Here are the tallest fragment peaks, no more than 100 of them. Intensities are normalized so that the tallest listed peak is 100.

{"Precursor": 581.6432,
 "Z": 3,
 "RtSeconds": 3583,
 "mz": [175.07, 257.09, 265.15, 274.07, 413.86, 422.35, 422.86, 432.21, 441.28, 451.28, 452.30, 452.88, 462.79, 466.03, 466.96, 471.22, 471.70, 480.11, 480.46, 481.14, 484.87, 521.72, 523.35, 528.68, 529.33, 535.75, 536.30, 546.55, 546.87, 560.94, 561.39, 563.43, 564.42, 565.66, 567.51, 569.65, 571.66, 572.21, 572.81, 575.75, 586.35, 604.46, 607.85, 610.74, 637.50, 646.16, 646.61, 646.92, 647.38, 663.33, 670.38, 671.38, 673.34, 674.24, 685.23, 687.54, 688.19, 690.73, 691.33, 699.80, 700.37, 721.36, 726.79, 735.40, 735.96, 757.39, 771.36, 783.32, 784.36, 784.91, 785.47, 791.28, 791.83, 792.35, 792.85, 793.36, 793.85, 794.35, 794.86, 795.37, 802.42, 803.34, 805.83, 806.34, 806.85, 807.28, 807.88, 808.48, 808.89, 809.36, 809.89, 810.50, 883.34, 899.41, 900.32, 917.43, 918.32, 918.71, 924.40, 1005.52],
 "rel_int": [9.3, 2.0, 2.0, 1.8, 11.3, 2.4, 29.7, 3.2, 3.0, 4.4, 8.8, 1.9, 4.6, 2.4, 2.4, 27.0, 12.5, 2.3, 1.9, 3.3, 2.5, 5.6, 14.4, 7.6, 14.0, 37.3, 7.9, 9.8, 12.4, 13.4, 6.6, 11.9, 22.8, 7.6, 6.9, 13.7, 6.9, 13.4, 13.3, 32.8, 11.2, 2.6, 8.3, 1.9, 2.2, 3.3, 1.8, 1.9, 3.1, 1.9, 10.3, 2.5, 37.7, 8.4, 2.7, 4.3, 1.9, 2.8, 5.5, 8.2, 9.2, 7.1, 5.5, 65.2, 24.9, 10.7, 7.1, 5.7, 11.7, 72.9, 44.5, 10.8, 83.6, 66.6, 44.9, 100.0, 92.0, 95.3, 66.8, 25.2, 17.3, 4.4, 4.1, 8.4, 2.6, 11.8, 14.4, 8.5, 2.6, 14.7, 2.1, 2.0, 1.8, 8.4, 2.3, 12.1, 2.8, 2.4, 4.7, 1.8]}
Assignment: [+304.2071]-FAFRDESGPSAVR
Chance of being right: 99%
Mods: a TMTpro tag on the N-terminus; Formula: C71[13C]7H120N20[15N]2O23; Precursor error: +0.3 ppm; Precursor neutral mass: 1741.908 Da; Residues the ladder does not order: none
Annotated peaks: [(175.07, "y1"), (413.86, "b4++"), (432.21, "y4"), (452.30, "b1"), (471.22, "b5++"), (523.35, "b2"), (529.33, "y5"), (535.75, "b6++"), (575.75, "parent-H2O+++"), (586.35, "y6"), (607.85, "b8++"), (670.38, "b3"), (671.38, "b3 iso1"), (673.34, "y7"), (674.24, "y7 iso1"), (699.80, "b10++"), (735.40, "b11++"), (784.91, "b12++"), (802.42, "y8"), (803.34, "y8 iso1"), (917.43, "y9"), (918.32, "y9 iso1")]

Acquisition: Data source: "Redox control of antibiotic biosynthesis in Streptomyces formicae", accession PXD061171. The sample material stems from Streptomyces formicae. Experimental condition: material: whole-cell biomass; medium: SFM agar; time: 5 days growth. Proteins were proteolysed with trypsin. For these measurements the instrument was Orbitrap Eclipse and fragmentation was done by CID. Fragments were measured at unit resolution, so match them within 0.5 m/z.